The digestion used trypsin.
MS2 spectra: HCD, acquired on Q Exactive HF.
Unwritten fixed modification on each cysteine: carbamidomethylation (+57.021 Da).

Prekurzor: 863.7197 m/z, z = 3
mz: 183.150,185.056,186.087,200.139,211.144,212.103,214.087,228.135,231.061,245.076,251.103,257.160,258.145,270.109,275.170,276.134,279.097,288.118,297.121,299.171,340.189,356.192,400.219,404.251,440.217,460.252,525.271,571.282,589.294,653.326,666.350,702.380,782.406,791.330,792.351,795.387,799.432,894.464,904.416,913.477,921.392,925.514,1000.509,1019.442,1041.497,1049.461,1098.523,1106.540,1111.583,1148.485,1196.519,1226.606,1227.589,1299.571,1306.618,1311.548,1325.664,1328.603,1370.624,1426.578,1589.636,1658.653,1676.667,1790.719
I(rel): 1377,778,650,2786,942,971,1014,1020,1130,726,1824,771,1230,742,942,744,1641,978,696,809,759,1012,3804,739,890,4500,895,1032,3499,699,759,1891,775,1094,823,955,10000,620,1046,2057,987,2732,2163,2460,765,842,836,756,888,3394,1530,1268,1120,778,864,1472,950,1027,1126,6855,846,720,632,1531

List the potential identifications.
1) DDFQERIDEYDYSNPLEGQQK	0.99

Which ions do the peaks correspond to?
275.17 = y2, 460.25 = y4, 589.29 = y5, 702.38 = y6, 799.43 = y7, 400.22 = y7^2+, 913.48 = y8, 1000.51 = y9, 231.06 = b2, 791.33 = b6, 904.42 = b7, 1019.44 = b8, 1148.49 = b9, 1311.55 = b10, 1426.58 = b11, 1589.64 = b12, 1676.67 = b13, 1790.72 = b14, 257.16 = y2-18, 258.15 = y2-17, 571.28 = y5-18, 782.41 = y7-17, 1658.65 = b13-18, 183.15 = int. PL-28, 186.09 = int. GQ, 211.14 = int. PL, 212.10 = int. NP, 245.08 = int. DE, 251.10 = int. YS, 276.13 = int. FQ, 279.10 = int. YD, 340.19 = int. PLE, 525.27 = int. PLEGQ, 653.33 = int. PLEGQQ

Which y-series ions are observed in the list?
y2, y4, y5, y6, y7, y8 and y9.

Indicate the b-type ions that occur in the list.
b2, b6, b7, b8, b9, b10, b11, b12, b13 and b14.